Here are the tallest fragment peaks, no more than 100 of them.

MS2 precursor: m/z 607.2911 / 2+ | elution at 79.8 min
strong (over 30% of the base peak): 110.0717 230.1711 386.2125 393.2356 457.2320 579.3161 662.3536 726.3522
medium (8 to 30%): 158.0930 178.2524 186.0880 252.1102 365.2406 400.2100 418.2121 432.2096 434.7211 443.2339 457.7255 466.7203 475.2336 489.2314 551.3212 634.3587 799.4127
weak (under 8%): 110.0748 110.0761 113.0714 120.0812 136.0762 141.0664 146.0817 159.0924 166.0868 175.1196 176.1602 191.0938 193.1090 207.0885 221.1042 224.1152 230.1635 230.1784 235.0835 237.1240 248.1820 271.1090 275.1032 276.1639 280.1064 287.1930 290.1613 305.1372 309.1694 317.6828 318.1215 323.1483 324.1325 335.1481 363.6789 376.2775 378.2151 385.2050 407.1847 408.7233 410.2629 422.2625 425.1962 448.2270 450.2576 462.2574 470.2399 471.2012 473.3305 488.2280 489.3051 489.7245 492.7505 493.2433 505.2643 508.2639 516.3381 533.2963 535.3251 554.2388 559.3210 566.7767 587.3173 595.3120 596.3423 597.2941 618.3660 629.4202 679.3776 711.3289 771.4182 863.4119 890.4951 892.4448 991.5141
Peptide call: (+229.16)-YWM(+15.99)HNAF (prob. 0.98)
Monoisotopic mass: 1212.5589 Da; Matched intensity: 53%; Cleavages seen: 6 of 6; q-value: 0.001; Order not fixed by the main ion series: none
Interpreted peaks: {"110.0717": "immonium H", "662.3536": "b3-64", "579.3161": "b2", "393.2356": "b1", "726.3522": "b3", "230.1711": "tag ion", "365.2406": "a1", "551.3212": "a2", "489.2314": "b5^2", "799.4127": "b4-64", "432.2096": "b4^2", "471.2012": "y4-17", "120.0812": "immonium F", "166.0868": "y1", "159.0924": "immonium W", "237.1240": "y2", "488.2280": "y4", "136.0762": "immonium Y", "863.4119": "b4", "323.1483": "internal HNA"}

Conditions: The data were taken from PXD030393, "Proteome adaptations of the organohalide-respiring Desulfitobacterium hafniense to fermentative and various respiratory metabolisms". The specimen is from Desulfitobacterium hafniense DCB-2. The sample: strain: DCB-2; material: cells; extract: OFF-Gel peptide fraction; fraction: 09. Protease used: trypsin. MS2 spectra: HCD, acquired on Orbitrap Fusion Lumos.